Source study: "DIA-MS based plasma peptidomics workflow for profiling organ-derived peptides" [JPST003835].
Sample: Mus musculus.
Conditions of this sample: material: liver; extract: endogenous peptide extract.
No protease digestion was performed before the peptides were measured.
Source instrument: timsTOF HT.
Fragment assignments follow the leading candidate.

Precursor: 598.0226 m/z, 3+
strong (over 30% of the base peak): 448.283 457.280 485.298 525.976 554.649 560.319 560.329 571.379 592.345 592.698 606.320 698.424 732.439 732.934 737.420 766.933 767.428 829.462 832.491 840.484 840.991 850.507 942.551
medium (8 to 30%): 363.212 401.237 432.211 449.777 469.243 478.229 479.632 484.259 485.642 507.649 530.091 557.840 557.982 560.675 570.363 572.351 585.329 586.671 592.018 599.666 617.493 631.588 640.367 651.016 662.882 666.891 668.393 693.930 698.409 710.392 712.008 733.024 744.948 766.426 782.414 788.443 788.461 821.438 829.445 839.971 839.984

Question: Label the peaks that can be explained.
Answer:
737.42 → y6+
850.51 → y7+ +L
668.39 → y11++
732.44 → y12++ +K
839.98 → y14++ +SQ
560.33 → y14+++
457.28 → b4+
570.36 → b5+ +L
698.42 → b6+ +Q
829.46 → b7+ +M
942.55 → b8+ +I
766.93 → b13++
832.49 → y7-H2O+
592.02 → precursor-H2O+++
592.35 → precursor-NH3+++
478.23 → KDYA internal
732.93 → y12++ 13C
767.43 → b13++ 13C
840.48 → y14++ 13C
840.99 → y14++ 13C2

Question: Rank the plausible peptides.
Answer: {"LSQKLQMILKDYAKL": "99%"}